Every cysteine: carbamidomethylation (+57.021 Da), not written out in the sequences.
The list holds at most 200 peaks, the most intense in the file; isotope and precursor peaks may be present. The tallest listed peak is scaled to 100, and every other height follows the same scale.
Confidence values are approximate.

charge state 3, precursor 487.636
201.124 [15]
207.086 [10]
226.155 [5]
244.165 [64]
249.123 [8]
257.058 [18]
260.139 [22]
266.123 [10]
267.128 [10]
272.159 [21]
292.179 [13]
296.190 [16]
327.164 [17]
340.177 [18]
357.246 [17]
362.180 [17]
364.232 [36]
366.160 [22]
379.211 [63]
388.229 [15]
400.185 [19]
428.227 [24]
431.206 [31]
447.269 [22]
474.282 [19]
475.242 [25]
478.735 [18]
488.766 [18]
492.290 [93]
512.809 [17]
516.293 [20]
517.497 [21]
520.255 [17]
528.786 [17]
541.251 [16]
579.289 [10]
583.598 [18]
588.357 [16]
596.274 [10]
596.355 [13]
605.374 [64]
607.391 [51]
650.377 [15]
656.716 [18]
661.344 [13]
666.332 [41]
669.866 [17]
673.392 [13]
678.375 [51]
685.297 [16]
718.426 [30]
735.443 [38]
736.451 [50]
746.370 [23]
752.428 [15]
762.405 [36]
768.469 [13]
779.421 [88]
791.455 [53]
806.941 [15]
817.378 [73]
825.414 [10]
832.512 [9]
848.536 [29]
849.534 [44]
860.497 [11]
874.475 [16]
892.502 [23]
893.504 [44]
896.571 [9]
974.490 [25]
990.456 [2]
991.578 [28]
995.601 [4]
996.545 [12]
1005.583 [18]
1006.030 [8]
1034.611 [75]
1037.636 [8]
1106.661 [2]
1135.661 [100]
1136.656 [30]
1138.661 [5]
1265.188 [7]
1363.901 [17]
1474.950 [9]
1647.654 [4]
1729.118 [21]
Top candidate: LVITWIQHLIPK [99%]
Formula: C72H117N17O15
Theoretical neutral mass: 1459.8915 Da
Intensity explained: 29%
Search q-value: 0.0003
Source protein: Proteasome activator complex subunit 2 (Psme2, P97372)
Position in protein: 120-131
Protein's organism: Mus musculus
Precursor neutral mass: 1459.886 Da
Cleavage: one end was not made by the enzyme
Residues the ladder does not order: L1-I3, P11-K12
Explained peaks: 244.165 [y2 +PK], 357.246 [y3 +I], 607.391 [y5 +HL], 735.443 [y6 +Q], 848.536 [y7 +I], 1034.611 [y8 +W], 1135.661 [y9 +T], 991.578 [b8], 226.155 [y2-H2O], 718.426 [y6-NH3], 364.232 [internal-HLI], 428.227 [internal-WIQ], 492.290 [internal-IQHL], 1136.656 [y9 13C]

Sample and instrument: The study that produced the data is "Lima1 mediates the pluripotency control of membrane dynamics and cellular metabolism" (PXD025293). The biological source of the sample is Mus musculus. The study examines the role of Lima1 in mouse embryos and pluripotent stem cells, including its control by the naive pluripotency circuit and its function in membrane blebbing and mitochondrial energetics. This proteomics dataset identifies potential Lima1 interactors by proximity-dependent biotinylation followed by enrichment of biotinylated peptides. The digestion used trypsin. Note that the instrument was timsTOF Pro. Peaks come from MaxQuant's processed lists, in which most multiply charged fragments are given as 1+.